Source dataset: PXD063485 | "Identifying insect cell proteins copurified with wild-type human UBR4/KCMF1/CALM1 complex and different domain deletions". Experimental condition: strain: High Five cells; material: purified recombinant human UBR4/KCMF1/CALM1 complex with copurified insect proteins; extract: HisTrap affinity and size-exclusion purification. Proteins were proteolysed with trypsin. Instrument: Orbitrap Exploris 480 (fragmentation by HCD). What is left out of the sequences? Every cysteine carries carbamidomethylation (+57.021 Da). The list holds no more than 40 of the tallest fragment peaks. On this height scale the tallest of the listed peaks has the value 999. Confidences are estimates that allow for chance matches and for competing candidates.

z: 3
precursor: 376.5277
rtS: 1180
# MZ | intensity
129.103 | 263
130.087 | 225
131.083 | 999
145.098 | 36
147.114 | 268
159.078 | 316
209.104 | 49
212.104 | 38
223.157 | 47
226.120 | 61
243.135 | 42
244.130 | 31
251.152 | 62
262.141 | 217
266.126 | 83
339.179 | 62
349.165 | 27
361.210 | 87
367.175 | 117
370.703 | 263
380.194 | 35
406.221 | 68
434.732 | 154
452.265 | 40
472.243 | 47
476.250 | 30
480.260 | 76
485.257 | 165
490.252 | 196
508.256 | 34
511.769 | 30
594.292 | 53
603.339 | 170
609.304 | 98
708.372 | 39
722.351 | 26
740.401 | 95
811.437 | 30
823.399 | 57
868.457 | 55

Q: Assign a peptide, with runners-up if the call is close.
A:
  SATGAHIEVDK (confidence 0.99)

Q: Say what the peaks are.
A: y1-H2O (129.103), y1-NH3 (130.087), a2 (131.083), y1 (147.114), b2 (159.078), int AH (209.104), int HI-CO (223.157), int IE (243.135), y2-H2O (244.130), int HI (251.152), y2 (262.141), int GAH (266.126), y3 (361.210), int TGAH (367.175), y6^2 (370.703), int HIE (380.194), y7^2 (406.221), y8^2 (434.732), y4-H2O (472.243), y9-H2O^2 (476.250), y9^2 (485.257), y4 (490.252), y10-H2O^2 (511.769), y5 (603.339), y6 (740.401), y7 (811.437), y8 (868.457)

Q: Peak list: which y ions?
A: y1, y2, y3, y4, y5, y6, y7, y8 and y9.